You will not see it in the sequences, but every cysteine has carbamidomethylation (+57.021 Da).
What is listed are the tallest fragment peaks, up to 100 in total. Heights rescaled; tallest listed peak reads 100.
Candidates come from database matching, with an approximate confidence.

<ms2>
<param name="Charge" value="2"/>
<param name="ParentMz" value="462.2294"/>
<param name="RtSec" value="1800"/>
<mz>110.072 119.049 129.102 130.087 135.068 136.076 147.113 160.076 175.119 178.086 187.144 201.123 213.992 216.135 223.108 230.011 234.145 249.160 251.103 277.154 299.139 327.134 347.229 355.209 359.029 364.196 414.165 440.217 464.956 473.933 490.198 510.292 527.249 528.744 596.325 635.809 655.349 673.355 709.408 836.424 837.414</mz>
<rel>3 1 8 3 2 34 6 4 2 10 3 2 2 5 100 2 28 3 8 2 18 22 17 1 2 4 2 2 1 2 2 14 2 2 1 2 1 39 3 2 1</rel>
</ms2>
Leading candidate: SYYYISK, probability 99%
Monoisotopic mass: 922.4436 Da | Matched intensity: 87% | Cleavages seen: 6 of 6 | Organism: Homo sapiens | Order not fixed by the main ion series: none
Annotated peaks:
147.113	y1 +K
234.145	y2 +S
347.229	y3 +I
510.292	y4 +Y
673.355	y5 +Y
836.424	y6 +Y
251.103	b2 +SY
414.165	b3 +Y
129.102	y1-H2O
130.087	y1-NH3
216.135	y2-H2O
655.349	y5-H2O
223.108	a2
201.123	internal IS
249.160	internal YI-CO
277.154	internal YI
299.139	internal YY-CO
327.134	internal YY
440.217	internal YYI
490.198	internal YYY
527.249	internal YYIS
136.076	imm Y

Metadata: The biological material was derived from Homo sapiens. Note that fragmentation was by HCD.